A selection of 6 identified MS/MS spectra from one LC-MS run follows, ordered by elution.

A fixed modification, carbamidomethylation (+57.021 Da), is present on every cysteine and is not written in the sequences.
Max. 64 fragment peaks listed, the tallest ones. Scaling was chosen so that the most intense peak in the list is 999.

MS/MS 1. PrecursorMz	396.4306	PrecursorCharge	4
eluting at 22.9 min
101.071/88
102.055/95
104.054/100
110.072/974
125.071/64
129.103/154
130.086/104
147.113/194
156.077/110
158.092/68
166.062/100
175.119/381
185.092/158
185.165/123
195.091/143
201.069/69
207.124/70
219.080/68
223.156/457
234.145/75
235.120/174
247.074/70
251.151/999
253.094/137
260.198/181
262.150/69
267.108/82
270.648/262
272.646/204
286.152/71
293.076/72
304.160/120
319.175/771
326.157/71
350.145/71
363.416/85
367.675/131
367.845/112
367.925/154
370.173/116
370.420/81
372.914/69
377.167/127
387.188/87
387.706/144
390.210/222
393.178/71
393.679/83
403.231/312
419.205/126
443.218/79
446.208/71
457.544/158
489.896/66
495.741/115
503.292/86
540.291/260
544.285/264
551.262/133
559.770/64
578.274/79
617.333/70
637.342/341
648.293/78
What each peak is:
y1+ +R: 175.12
y2+ +E: 304.16
y3+ +V: 403.23
y4+ +H: 540.29
y4++: 270.65
y5+ +P: 637.34
y5++: 319.18
y6++ +H: 387.71
y8++ +SE: 495.74
y9++ +Q: 559.77
y10+++ +H: 419.21
y11+++ +D: 457.54
y12+++ +P: 489.90
y12++++: 367.68
y1-NH3+: 158.09
y2-H2O+: 286.15
y7-H2O++: 443.22
y9-NH3++: 551.26
a2+: 185.09
int HP-CO: 207.12
int HP: 235.12
int DH: 253.09
int EH: 267.11
int PDH: 350.15
Imm-Q: 101.07
Imm-E: 102.06
Imm-H: 110.07
y12++++ M+1: 367.93
Putative peptide: DPDHQSEHPHVER, probability 99%
Chemical formula: C65H95N23O24
Intensity explained: 52%
Backbone bonds with an ion: 11 of 12
Measured neutral mass: 1581.693 Da

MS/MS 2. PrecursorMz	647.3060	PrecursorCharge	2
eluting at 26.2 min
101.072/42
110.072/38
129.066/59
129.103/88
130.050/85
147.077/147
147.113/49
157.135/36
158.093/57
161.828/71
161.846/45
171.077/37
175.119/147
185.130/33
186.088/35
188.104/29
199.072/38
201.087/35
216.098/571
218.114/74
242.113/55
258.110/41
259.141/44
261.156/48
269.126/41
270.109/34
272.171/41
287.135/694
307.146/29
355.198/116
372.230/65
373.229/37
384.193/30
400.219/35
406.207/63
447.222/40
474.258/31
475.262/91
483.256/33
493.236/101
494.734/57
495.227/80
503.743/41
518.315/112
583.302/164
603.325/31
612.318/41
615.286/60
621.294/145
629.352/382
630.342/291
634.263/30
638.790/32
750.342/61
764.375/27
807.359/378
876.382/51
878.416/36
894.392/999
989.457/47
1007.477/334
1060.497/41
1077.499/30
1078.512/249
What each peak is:
y1+ +R: 175.12
y4+ +GSS: 406.21
y5+ +S: 493.24
y6+ +Q: 621.29
y7+ +E: 750.34
y8+ +G: 807.36
y9+ +S: 894.39
y10+ +L: 1007.48
y11+ +A: 1078.51
b2+ +TN: 216.10
b3+ +A: 287.14
b4+ +L: 400.22
y1-NH3+: 158.09
y9-H2O+: 876.38
y11-H2O+: 1060.50
b2-NH3+: 199.07
b3-H2O+: 269.13
b3-NH3+: 270.11
a2+: 188.10
a3+: 259.14
precursor-NH3++: 638.79
int AL-CO: 157.14
int AL: 185.13
int NA: 186.09
int EQ: 258.11
Imm-Q: 101.07
Putative peptide: TNALSGEQSGSSR, probability 99%
Chemical formula: C49H84N18O23
Intensity explained: 61%
Backbone bonds with an ion: 9 of 12
Measured neutral mass: 1292.597 Da

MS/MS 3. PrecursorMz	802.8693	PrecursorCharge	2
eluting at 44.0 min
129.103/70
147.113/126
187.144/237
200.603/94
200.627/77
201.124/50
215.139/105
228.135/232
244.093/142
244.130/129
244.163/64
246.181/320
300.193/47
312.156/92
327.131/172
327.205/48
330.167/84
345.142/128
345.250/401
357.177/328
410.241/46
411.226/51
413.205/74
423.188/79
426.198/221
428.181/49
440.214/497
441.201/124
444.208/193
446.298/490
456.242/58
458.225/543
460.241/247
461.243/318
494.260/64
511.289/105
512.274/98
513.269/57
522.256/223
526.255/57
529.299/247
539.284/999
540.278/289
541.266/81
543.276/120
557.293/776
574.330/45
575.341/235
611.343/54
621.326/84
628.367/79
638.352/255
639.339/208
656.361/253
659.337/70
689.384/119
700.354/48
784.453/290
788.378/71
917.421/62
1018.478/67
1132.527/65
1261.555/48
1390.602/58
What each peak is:
y1+ +K: 147.11
y2+ +P: 244.16
y7+: 659.34
y8+ +E: 788.38
y9+ +E: 917.42
y10+ +T: 1018.48
y12+ +EN: 1261.56
y13+ +E: 1390.60
b2+ +TL: 215.14
y1-H2O+: 129.10
a2+: 187.14
Putative peptide: TLEENTEEGGTEAPK, probability 90%
Chemical formula: C65H105N17O30
Intensity explained: 9%
Backbone bonds with an ion: 8 of 14
Measured neutral mass: 1603.724 Da

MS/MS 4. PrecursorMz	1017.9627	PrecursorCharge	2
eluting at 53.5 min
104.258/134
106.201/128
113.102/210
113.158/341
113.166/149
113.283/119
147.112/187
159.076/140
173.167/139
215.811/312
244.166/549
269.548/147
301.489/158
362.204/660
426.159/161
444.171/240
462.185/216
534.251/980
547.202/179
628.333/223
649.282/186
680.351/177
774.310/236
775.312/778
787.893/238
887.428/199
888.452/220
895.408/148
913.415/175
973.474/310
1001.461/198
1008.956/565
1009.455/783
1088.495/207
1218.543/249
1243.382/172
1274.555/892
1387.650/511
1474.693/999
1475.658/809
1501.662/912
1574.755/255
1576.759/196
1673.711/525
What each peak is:
y1+ +K: 147.11
y3+ +SQ: 362.20
y5+ +GD: 534.25
y6+ +D: 649.28
y9+ +RPA: 973.47
y10+ +D: 1088.50
y12+ +GE: 1274.56
y13+ +L: 1387.65
y14+ +S: 1474.69
y17++ +SEV: 895.41
b5+: 462.19
b12+: 1218.54
b15+ +PAD: 1501.66
b17+ +GD: 1673.71
b5-H2O+: 444.17
precursor-H2O++: 1008.96
precursor-NH3++: 1009.46
int SA: 159.08
Putative peptide: SSASEVSLGEDRPADGDSQK, probability 99%
Chemical formula: C80H131N25O37
Intensity explained: 57%
Backbone bonds with an ion: 12 of 19
Measured neutral mass: 2033.911 Da

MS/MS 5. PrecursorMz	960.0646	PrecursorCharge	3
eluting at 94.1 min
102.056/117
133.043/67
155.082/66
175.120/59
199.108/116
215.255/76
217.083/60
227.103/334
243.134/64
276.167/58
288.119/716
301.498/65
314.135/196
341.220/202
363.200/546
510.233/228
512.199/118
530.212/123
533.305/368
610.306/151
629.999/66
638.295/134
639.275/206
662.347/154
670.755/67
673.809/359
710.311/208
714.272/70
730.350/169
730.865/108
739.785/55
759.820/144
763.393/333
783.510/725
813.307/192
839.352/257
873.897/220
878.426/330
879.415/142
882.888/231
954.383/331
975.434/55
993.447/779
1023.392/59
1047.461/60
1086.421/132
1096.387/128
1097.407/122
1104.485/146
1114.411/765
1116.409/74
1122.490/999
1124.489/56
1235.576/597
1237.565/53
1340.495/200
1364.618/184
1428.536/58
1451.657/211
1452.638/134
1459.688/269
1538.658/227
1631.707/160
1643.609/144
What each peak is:
y1+ +R: 175.12
y2+ +T: 276.17
y3+ +S: 363.20
y5+ +GL: 533.31
y6+ +E: 662.35
y7+ +T: 763.39
y8+ +D: 878.43
y9+ +D: 993.45
y10+ +E: 1122.49
y11+ +L: 1235.58
y12+ +E: 1364.62
y13+ +S: 1451.66
y16++ +PES: 882.89
b5+: 510.23
b6+ +E: 639.28
b7+ +A: 710.31
b8+ +E: 839.35
b9+ +D: 954.38
b10+ +C: 1114.41
b12+ +PE: 1340.50
b12++: 670.76
b13++ +S: 714.27
b15+ +SE: 1643.61
y9-H2O+: 975.43
y10-H2O+: 1104.49
y12-H2O++: 673.81
y16-H2O++: 873.90
b10-H2O+: 1096.39
b15-H2O++: 813.31
a10+: 1086.42
int PE-CO: 199.11
int ES: 217.08
int PE: 227.10
int EL: 243.13
int TEG: 288.12
int PES: 314.14
int PESSE: 530.21
Imm-E: 102.06
Imm-C(cam): 133.04
Putative peptide: THDGVEAEDCPESSELEDDTEGLSTR, probability 99%
Chemical formula: C113H176N32O54S
Intensity explained: 75%
Backbone bonds with an ion: 19 of 25
Measured neutral mass: 2877.172 Da

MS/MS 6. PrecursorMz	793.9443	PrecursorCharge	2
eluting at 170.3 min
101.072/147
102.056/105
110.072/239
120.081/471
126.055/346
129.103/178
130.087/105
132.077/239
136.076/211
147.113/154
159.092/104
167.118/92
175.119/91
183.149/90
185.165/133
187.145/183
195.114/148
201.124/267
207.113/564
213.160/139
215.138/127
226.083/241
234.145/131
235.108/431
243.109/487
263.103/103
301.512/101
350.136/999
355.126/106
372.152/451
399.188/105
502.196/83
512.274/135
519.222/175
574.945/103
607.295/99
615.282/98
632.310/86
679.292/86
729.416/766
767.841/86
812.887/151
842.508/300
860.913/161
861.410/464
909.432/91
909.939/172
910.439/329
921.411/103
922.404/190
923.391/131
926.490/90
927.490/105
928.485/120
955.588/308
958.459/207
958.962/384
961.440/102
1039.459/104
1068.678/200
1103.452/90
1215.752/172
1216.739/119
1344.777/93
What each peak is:
y1+ +K: 147.11
y7+: 729.42
y8+ +L: 842.51
y9+ +L: 955.59
y10+ +L: 1068.68
y11+ +F: 1215.75
y12+ +E: 1344.78
b2+ +NQ: 243.11
b3+ +E: 372.15
b4+ +F: 519.22
b5+ +L: 632.31
y1-H2O+: 129.10
y1-NH3+: 130.09
y2-NH3+: 201.12
b2-NH3+: 226.08
b3-NH3+: 355.13
b4-NH3+: 502.20
b5-NH3+: 615.28
int PATE: 399.19
int PATEI: 512.27
Imm-Q: 101.07
Imm-E: 102.06
Imm-F: 120.08
Putative peptide: NQEFLLLPATEIAK, probability 99%
Chemical formula: C73H119N17O22
Intensity explained: 40%
Backbone bonds with an ion: 7 of 13
Measured neutral mass: 1585.874 Da

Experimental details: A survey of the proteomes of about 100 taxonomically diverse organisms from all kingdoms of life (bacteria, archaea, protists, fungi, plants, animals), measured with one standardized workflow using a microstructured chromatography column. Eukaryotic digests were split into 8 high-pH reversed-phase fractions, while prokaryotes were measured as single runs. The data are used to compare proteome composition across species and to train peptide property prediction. Conditions of this sample: organism: Gallus gallus; fraction: high-pH fraction 7. The proteins underwent trypsin digestion. Note that the data were acquired on Q Exactive with HCD fragmentation.